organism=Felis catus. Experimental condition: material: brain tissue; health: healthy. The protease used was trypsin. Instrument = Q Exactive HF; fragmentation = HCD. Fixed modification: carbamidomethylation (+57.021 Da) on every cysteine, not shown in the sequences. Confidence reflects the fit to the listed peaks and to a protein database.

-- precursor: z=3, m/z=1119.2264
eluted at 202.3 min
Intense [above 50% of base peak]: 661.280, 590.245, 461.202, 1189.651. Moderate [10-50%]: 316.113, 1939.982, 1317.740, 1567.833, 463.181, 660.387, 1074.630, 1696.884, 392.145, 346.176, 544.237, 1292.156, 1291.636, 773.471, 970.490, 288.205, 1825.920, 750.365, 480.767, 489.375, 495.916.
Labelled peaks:
m/z 288.205: y2 +LR
m/z 660.387: y5 +MQL
m/z 773.471: y6 +I
m/z 1074.630: y9 +STL
m/z 1189.651: y10 +D
m/z 1317.740: y11 +K
m/z 1567.833: y13 +SY
m/z 1696.884: y14 +E
m/z 1825.920: y15 +E
m/z 1939.982: y16 +N
m/z 970.490: y16^2+
m/z 1291.636: y22^2+
m/z 346.176: b3 +[+26.0157]-TAF
m/z 461.202: b4 +D
m/z 590.245: b5 +E
m/z 661.280: b6 +A
m/z 316.113: DEA internal
m/z 392.145: FDE internal
m/z 463.181: AFDE internal
Peptide candidates:
1. [+26.0157]-TAFDEAIAELDTLNEESYKDSTLIMQLLR - fairly high
Mods: an acetaldehyde adduct on the N-terminus
Theoretical neutral mass: 3354.6541 Da
Precursor error: +1.0 ppm
Intensity explained: 89%
Bond coverage: 15 of 28
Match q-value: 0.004
Source protein: 14-3-3 domain-containing protein (YWHAB, A0ABI7YDN1)
Neutral mass: 3354.657 Da
Order taken from the database: T1-F3, A8-L13, S17-Y18, S21-L23, M25-L27, L28-R29